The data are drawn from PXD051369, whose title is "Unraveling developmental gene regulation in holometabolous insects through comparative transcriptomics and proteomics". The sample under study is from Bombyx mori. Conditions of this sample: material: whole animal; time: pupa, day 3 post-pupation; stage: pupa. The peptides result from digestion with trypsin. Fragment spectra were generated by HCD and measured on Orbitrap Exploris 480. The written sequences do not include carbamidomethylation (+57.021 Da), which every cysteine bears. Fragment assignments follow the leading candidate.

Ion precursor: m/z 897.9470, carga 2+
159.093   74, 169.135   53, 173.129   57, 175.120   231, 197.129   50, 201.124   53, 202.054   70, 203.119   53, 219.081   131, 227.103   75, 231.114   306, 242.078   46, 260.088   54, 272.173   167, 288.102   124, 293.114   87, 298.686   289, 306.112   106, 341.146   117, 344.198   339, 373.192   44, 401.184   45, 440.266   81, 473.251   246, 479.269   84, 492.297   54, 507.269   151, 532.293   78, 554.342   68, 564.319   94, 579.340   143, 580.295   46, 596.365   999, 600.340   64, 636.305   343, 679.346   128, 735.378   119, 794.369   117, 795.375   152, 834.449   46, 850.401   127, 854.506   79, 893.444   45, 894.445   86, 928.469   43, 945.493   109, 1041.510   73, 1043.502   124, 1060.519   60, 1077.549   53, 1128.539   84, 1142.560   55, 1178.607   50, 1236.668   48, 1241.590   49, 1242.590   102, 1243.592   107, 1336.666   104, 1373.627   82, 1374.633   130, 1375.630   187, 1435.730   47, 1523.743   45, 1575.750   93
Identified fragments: y1 +R 175.120; y2 +P 272.173; y5 +PAR 596.365; y8 +FSD 945.493; y8++ 473.251; y9 +D 1060.519; y10++ +V 580.295; b2 +(+26)-FG 231.114; b3 +L 344.198; b5 +YE 636.305; b6 +V 735.378; b7 +D 850.401; y5-NH3 579.340; y8-NH3 928.469; y9-NH3 1043.502; y10-NH3 1142.560; a2 203.119; internal-YE 293.114
Putative peptide: (+26)-FGLYEVDFSDPARPR, good, 85%
Calculated monoisotopic mass: 1793.8737 Da
Precursor mass error: +3.2 ppm
Explained intensity: 48%
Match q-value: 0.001
Observed mass: 1793.879 Da
Order not shown by the fragments: F1-G2, Y4-E5, F8-D10, P11-R13